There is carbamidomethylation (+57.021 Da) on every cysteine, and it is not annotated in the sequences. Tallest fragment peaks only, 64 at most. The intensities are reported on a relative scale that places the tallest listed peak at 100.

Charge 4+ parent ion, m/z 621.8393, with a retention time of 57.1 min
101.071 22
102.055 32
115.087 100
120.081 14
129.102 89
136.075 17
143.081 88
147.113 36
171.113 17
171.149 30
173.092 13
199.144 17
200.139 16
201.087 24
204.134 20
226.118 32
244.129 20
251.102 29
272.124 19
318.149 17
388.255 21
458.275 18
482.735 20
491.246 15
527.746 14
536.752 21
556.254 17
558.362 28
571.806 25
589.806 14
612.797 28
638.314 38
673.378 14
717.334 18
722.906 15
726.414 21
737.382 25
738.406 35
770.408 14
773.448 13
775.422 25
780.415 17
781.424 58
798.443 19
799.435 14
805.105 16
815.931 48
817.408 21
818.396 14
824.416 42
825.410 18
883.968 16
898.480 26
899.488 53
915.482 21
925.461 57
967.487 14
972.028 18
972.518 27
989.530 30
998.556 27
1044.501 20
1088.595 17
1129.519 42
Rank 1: AAEAAKIEGAQVEKVTDTNGLAAVK
ID confidence: confident
Chemical formula: C106H182N30O38; Monoisotopic mass: 2483.3231 Da; Error: +2.0 ppm; Intensity explained: 43%; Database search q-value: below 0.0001; Residues whose order the peaks leave open: A4-K6, E8-Q11, E13-K14, T16-D17, T18-N19, G20-L21, A22-V24
Peak identities:
  101.071 imm(Q)
  102.055 imm(E)
  115.087 a2
  129.102 y1-H2O
  143.081 b2
  147.113 y1
  244.129 a3
  272.124 b3
  388.255 y4
  558.362 y6
  673.378 y13²⁺
  722.906 y14²⁺
  738.406 y22³⁺
  773.448 y8
  781.424 y23³⁺
  805.105 y24³⁺
  824.416 b9-NH3
  915.482 y18²⁺
  972.028 y19²⁺
  989.530 y10
  1088.595 y11
Likely co-fragmented peptide: IGM[Oxidation]TSVFSAEGK [z=2] - b2 171.113, y2 204.134, b3 318.149, y5 491.246, y6 638.314, y7 737.382, y9 925.461, y11 1129.519

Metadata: The study asks how gut Bacteroides and Parabacteroides hosts adapt to persistent phage infection (crAss-like and other phages), allowing phage and host to coexist. Four phage-host pairs were serially co-cultured with phage, or without phage as controls, for 5 days in FAB medium, with 4 biological replicates each. Cell pellets and culture supernatants were collected at mid-log phase on day 5 for proteomics. The enzyme used for digestion was trypsin. Instrument: Orbitrap Exploris 480, HCD.